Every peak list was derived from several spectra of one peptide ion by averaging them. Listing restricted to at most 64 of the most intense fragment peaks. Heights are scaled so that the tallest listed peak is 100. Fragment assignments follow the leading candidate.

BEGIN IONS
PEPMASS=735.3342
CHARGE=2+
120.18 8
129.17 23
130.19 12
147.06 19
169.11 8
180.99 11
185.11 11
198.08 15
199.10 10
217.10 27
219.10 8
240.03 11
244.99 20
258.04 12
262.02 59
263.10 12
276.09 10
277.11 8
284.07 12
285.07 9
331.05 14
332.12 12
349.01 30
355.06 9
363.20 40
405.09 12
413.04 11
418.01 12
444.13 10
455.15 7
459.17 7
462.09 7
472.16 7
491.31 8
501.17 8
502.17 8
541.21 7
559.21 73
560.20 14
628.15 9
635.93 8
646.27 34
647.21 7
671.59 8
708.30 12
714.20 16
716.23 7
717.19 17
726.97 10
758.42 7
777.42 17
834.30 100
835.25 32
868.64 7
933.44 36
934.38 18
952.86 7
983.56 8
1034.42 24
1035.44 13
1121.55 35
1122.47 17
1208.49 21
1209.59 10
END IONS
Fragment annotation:
147.06 y1
276.09 y2
363.20 y3
462.09 y4
559.21 y5
646.27 y6
777.42 y7
834.30 y8
933.44 y9
1034.42 y10
1121.55 y11
1208.49 y12
262.02 b2
349.01 b3
258.04 y2-H2O
444.13 y4-H2O
541.21 y5-H2O
244.99 b2-NH3
331.05 b3-H2O
418.01 b4-H2O
560.20 y5 13C
647.21 y6 13C
835.25 y8 13C
934.38 y9 13C
1035.44 y10 13C
1122.47 y11 13C
1209.59 y12 13C
Top hit: M(+15.99)NSSTVGMSPVSEK [high, 99%]
PTMs: oxidation on M1
Molecular formula: C58H100N16O24S2
Bond coverage: 12 of 13

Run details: The analysed material came from Zea mays. MS/MS fragmentation: HCD. Low-resolution MS/MS; allow 0.5 m/z on fragment masses.